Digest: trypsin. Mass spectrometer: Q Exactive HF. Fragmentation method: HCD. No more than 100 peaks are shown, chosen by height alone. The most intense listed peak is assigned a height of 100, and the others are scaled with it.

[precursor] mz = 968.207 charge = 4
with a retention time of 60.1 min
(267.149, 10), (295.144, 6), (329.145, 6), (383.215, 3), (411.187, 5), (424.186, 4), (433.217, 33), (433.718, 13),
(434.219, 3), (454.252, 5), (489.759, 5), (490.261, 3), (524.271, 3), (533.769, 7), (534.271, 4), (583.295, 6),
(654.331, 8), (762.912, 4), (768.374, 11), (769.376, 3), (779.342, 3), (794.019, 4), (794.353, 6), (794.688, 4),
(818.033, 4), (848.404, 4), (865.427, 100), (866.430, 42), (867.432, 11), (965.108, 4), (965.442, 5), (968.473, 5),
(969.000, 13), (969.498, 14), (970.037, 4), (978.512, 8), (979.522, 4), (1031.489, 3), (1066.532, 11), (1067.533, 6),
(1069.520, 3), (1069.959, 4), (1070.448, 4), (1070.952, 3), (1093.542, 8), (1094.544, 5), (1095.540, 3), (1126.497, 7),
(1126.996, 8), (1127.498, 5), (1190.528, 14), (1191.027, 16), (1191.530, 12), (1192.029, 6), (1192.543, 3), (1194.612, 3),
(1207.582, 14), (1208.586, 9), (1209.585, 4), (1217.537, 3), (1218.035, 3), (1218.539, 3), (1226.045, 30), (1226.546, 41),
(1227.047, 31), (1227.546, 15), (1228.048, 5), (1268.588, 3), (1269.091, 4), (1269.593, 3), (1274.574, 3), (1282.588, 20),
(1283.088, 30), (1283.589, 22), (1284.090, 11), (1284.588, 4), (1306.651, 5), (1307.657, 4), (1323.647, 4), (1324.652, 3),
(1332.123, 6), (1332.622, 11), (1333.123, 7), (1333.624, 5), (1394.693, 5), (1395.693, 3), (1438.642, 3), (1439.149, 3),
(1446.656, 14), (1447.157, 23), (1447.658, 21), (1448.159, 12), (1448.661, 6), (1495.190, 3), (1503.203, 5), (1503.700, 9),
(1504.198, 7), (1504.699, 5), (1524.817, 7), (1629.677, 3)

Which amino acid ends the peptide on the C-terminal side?
R, arginine.

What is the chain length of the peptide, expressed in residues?
Its length is 34 residues.

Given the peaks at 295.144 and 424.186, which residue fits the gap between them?
Gap of 129.042 observed, consistent with residue mass 129.043 for glutamate (E).

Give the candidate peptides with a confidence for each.
FFEYFNQHADC(+57.02)AVTAAHELQALVNDLPNAEAHAR
Estimated confidence: 0.99
Close rivals: none

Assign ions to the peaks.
[(865.427, "y8"), (866.430, "y8 13C"), (1226.546, "b21++ 13C"), (433.217, "y8++"), (1227.047, "b21++ 13C2"), (1283.088, "b22++ 13C"), (1226.045, "b21++"), (1447.157, "b25++ 13C"), (1283.589, "b22++ 13C2"), (1447.658, "b25++ 13C2"), (1282.588, "b22++"), (1191.027, "b20++ 13C"), (1227.546, "b21++ 13C3"), (1190.528, "b20++"), (1207.582, "y11"), (1446.656, "b25++"), (433.718, "y8++ 13C"), (1448.159, "b25++ 13C3"), (1191.530, "b20++ 13C2"), (1284.090, "b22++ 13C3"), (867.432, "y8 13C2"), (768.374, "y7"), (1332.622, "b23++ 13C"), (267.149, "a2"), (1503.700, "b26++ 13C"), (1208.586, "y11 13C"), (1093.542, "y10"), (654.331, "y6"), (1126.996, "b19++ 13C"), (978.512, "y9"), (1333.123, "b23++ 13C2"), (1504.198, "b26++ 13C2"), (1126.497, "b19++"), (1332.123, "b23++"), (295.144, "b2"), (329.145, "VND internal"), (1192.029, "b20++ 13C3"), (794.353, "b20+++ 13C"), (583.295, "y5"), (454.252, "y4"), (1306.651, "y12"), (1127.498, "b19++ 13C2"), (489.759, "y9++"), (1503.203, "b26++"), (1504.699, "b26++ 13C3"), (1333.624, "b23++ 13C3"), (1094.544, "y10 13C"), (848.404, "y8-NH3"), (794.019, "b20+++"), (979.522, "y9 13C"), (424.186, "b3"), (794.688, "b20+++ 13C2"), (1307.657, "y12 13C"), (1209.585, "y11 13C2"), (1069.959, "b18++"), (769.376, "y7 13C"), (1217.537, "b21-NH3++"), (1218.539, "b21-NH3++ 13C2"), (434.219, "y8++ 13C2"), (1629.677, "b13"), (490.261, "y9++ 13C"), (383.215, "y3"), (1095.540, "y10 13C2"), (1218.035, "b21-NH3++ 13C")]

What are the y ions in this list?
y3, y4, y5, y6, y7, y8, y9, y10, y11 and y12.

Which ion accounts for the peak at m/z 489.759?
Ion y9++ is the peak at m/z 489.759: the last 9 residues (LPNAEAHAR), charge 2+.